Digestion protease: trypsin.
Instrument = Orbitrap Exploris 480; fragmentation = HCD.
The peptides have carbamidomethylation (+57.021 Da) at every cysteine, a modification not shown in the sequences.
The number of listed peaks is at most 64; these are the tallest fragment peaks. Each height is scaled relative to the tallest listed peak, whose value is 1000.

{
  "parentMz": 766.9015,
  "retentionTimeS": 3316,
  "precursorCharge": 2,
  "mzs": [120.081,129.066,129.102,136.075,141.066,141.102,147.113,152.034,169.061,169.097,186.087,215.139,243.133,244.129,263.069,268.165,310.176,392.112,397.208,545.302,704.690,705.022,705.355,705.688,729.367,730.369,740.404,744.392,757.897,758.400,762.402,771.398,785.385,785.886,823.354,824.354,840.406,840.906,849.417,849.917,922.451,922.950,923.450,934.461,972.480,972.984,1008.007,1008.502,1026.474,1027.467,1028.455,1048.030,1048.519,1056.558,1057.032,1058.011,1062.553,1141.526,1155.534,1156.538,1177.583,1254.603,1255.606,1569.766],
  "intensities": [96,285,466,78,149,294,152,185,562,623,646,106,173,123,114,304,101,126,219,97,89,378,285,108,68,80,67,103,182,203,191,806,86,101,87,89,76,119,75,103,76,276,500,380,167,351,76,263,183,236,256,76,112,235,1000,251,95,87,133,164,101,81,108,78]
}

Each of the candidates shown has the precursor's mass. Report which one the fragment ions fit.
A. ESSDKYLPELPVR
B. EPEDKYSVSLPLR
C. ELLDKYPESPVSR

Choice C, ELLDKYPESPVSR.

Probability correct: 99%
Interpreted peaks: 136.08 (immonium Y), 215.14 (a2), 243.13 (b2), 545.30 (y5), 744.39 (b6-H2O), 757.90 (prec-H2O++), 758.40 (prec-H2O++ M+1), 762.40 (b6), 771.40 (y7), 934.46 (y8), 1062.55 (y9), 1177.58 (y10)